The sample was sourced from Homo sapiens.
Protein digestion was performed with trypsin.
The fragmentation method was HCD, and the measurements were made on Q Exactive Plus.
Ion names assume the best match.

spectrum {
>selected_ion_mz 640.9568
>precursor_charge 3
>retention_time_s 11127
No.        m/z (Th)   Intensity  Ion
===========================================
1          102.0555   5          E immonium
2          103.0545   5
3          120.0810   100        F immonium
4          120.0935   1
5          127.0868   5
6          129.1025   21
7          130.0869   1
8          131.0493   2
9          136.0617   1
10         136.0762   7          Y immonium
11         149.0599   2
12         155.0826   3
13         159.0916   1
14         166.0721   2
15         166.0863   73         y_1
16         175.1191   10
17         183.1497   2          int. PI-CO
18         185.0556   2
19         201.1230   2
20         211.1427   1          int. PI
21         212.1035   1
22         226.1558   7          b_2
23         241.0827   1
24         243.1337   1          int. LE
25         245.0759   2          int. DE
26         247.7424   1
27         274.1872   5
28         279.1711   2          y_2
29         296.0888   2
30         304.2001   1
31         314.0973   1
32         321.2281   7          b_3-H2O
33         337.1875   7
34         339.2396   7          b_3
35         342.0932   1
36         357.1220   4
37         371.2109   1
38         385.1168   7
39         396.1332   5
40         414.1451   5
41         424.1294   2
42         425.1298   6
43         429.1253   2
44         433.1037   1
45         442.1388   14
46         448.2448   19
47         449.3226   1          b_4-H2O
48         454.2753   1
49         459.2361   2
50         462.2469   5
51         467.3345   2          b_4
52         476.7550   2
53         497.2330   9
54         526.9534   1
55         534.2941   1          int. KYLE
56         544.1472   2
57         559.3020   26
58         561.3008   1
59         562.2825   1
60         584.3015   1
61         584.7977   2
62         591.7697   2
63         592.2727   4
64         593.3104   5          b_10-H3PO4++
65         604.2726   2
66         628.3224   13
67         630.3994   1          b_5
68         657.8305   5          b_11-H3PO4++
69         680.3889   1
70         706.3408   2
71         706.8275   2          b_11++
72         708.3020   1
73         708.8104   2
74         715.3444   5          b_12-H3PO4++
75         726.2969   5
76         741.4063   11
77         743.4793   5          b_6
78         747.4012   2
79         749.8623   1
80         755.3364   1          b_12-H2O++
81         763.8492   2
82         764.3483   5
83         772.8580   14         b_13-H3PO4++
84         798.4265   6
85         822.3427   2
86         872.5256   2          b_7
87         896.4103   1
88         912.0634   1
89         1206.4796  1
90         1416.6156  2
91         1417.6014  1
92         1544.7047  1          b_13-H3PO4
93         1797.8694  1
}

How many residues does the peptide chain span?
Length: 15 residues.

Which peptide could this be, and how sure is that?
1) KPIKYLEES[Phospho]DEDDLF (high, 99%)

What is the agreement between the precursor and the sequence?
m/z (calc) = 640.9553; error = +2.3 ppm.